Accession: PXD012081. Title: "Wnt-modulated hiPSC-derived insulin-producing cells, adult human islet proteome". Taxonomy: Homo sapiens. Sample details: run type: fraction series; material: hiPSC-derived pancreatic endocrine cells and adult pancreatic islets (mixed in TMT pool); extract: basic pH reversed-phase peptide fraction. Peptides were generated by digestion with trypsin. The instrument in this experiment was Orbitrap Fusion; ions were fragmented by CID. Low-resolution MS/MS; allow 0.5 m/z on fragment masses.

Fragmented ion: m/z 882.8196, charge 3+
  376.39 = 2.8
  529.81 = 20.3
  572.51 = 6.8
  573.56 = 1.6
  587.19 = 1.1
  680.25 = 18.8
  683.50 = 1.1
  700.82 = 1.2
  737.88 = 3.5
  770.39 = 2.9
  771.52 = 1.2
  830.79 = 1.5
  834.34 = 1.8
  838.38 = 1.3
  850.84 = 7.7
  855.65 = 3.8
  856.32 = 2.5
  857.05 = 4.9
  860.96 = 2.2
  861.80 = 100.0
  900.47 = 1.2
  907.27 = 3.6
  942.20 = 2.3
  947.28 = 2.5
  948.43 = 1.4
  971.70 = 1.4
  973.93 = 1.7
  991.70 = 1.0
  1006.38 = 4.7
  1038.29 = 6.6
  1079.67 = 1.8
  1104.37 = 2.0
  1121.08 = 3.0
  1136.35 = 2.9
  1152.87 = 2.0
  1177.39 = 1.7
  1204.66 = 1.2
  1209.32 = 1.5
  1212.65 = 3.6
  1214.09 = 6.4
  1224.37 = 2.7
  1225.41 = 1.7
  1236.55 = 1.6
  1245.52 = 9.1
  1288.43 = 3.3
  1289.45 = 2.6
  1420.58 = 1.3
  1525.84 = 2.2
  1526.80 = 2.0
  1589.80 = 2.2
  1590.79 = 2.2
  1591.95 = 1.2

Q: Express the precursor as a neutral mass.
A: 2645.437 Da, calculated as (m/z − 1.00728) × 3.

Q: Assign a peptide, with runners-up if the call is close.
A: [TMT6plex]-LM[Oxidation]SQELPEDWDK[TMT6plex]QPVK[TMT6plex]
Confidence: 99%

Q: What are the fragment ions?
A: 376.39 (y1), 529.81 (y5 2+), 572.51 (y3), 573.56 (y3 isotope), 680.25 (y7 2+), 907.27 (y11 2+), 947.28 (b6), 948.43 (b6 isotope), 1038.29 (b13 2+), 1136.35 (b15 2+), 1152.87 (y15 2+), 1288.43 (b9), 1289.45 (b9 isotope), 1589.80 (b11), 1590.79 (b11 isotope)